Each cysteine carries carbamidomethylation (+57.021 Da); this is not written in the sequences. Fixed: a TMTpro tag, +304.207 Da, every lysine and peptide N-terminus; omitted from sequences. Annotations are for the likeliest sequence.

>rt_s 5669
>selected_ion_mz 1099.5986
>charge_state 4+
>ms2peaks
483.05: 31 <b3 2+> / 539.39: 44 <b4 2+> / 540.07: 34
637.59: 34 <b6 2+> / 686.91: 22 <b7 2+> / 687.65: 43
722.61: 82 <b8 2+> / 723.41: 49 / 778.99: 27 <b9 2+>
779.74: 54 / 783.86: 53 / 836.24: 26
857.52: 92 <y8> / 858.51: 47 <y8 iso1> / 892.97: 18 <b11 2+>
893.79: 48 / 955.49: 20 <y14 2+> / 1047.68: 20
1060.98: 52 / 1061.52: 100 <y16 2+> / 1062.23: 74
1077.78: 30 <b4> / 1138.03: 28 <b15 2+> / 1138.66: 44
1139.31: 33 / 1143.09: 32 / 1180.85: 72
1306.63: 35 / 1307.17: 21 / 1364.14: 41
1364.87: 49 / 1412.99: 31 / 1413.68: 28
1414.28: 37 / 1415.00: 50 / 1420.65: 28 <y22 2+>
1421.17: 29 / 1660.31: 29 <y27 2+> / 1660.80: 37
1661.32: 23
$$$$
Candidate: KLNIPVVAILDTNCDPDEVDYKIPGNDDAIR
ID confidence: probable, 90%
Other contenders: none in contention
Theoretical neutral mass: 4394.3613 Da
Explained intensity: 38%
Bonds covered: 10 of 30
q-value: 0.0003
From protein: Small ribosomal subunit protein uS2 (rpsB, A0A291QG86)
Protein positions: 179-209
Protein's organism: Streptomyces formicae
Stretches of unproven order: K1-N3, P5-V6, L10-D11, T12-D15, P16-D17, E18-I23, P24-R31

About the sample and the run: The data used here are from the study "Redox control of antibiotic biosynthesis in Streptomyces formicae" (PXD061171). Origin (species): Streptomyces formicae. The sample: material: whole-cell biomass; medium: SFM agar; time: 5 days growth. Proteins were proteolysed with trypsin. Mass spectrometer: Orbitrap Eclipse. Fragmentation method: CID. Fragment tolerance: 0.5 m/z.